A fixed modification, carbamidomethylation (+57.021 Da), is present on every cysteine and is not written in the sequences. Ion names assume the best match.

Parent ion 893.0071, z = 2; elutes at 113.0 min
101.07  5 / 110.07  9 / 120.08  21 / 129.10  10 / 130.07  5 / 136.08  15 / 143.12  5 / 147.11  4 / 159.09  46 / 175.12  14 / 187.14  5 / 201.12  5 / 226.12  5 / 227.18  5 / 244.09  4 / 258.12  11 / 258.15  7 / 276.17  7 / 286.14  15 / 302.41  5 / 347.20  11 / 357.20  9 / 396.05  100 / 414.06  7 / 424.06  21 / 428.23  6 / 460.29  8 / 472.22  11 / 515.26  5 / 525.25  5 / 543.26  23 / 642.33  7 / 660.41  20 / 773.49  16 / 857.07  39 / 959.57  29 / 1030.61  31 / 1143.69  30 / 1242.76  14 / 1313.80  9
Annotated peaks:
175.12 y1 +R
276.17 y2 +T
347.20 y3 +A
460.29 y4 +L
660.41 y6 +SI
773.49 y7 +L
959.57 y8 +W
1030.61 y9 +A
1143.69 y10 +L
1242.76 y11 +V
1313.80 y12 +A
286.14 b3 +DGL
472.22 b4 +W
543.26 b5 +A
642.33 b6 +V
525.25 b5-H2O
258.15 a3
515.26 a5
201.12 int(LS)
227.18 int(IL)
258.12 int(WA)
428.23 int(GLWA)
159.09 Imm-W
Peptide: DGLWAVLAWLSILATR
Assignment confidence: 99%
Precursor mass error: +0.6 ppm; Explained intensity: 55%; Source protein: Phosphoglucomutase-1 (PGM1, P36871); Position in protein: 390-405; Taxon: Homo sapiens; Order taken from the database: D1-L3, S11-I12

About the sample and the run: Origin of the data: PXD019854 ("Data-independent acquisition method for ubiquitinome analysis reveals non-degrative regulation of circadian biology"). Sample origin: Homo sapiens. Sample conditions: strain: U2OS; material: cells; treatment: MG132 (proteasome inhibitor); dose: 10 µM; time: 4 h; medium: DMEM with 10% fetal bovine serum; extract: diGly (K-ε-GG) antibody enrichment; fraction: pool P2. Peptides were produced with trypsin as the protease. Fragment spectra were generated by HCD and measured on Q Exactive.